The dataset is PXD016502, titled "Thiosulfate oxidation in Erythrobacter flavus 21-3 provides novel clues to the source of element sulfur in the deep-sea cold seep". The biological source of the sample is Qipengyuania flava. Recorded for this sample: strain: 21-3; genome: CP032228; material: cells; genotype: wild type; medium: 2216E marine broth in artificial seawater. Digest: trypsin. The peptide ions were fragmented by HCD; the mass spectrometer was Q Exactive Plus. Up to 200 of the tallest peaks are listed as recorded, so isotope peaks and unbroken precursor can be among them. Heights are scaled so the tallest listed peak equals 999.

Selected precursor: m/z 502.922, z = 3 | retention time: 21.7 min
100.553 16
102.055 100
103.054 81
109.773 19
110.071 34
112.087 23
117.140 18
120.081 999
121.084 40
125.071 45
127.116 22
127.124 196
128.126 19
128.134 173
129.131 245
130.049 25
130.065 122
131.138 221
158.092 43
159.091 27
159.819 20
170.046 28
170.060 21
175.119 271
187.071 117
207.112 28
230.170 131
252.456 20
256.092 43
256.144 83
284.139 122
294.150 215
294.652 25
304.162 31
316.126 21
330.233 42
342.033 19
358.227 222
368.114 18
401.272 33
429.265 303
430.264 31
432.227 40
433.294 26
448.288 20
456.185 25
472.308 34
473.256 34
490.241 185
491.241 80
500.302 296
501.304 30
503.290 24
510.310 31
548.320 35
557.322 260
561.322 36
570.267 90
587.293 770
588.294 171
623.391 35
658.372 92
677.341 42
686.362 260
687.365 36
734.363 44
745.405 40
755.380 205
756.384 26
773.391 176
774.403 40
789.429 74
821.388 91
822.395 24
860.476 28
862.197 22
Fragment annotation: 175.12 [y1 +R], 304.16 [y2 +E], 490.24 [y3 +W], 587.29 [y4 +P], 294.15 [y4 2+], 734.36 [y5 +F], 821.39 [y6 +S], 358.23 [b1 +[+229.1629]-Q], 429.27 [b2 +A], 500.30 [b3 +A], 557.32 [b4 +G], 686.36 [b5 +E], 773.39 [b6 +S], 158.09 [y1-NH3], 570.27 [y4-NH3], 755.38 [b6-H2O], 330.23 [a1], 401.27 [a2], 472.31 [a3], 658.37 [a5], 745.41 [a6], 187.07 [internal GE], 256.14 [internal PW-CO], 284.14 [internal PW], 316.13 [internal WE], 102.06 [immonium E], 112.09 [immonium R-NH3], 120.08 [immonium F], 159.09 [immonium W], 230.17 [intact tag], 127.12 [reporter], 128.13 [reporter], 128.13 [reporter], 129.13 [reporter], 131.14 [reporter], 121.08 [immonium F isotope], 294.65 [y4 2+ isotope], 491.24 [y3 isotope], 501.30 [b3 isotope], 588.29 [y4 isotope], 687.37 [b5 isotope], 756.38 [b6-H2O isotope], 822.40 [y6 isotope]
Candidate: [+229.1629]-QAAGESFPWER [very high]
Formula: C65[13C]4H100N17[15N]O20
Calculated monoisotopic mass: 1505.7466 Da
Intensity explained: 85%
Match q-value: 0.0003
Order not shown by the fragments: none